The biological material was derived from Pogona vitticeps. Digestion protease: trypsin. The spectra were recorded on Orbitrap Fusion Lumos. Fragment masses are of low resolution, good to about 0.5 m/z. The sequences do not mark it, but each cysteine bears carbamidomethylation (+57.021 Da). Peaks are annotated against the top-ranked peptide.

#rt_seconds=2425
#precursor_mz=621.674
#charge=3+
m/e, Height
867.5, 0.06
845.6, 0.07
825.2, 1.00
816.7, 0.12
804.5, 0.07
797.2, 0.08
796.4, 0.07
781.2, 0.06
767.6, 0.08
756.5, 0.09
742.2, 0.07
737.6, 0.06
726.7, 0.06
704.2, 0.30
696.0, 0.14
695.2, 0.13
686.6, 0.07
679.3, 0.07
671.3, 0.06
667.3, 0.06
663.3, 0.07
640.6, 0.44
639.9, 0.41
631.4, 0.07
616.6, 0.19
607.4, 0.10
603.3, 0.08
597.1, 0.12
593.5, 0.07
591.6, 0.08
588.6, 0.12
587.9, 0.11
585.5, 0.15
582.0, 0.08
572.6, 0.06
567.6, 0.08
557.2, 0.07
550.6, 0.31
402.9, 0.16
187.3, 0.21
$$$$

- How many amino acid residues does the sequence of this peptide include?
  Peptide length = 17 residues.

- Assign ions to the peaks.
  y15^2: 825.2
y11^2: 639.9
y15^3: 550.6
y12^2: 704.2
a2: 187.3
y7^2: 402.9
b6: 585.5
b15^2: 816.7
y10^2: 591.6
y14^2: 796.4
y7: 804.5

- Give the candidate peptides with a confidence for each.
  - TLGGKQPVYDTTIRTGR	99%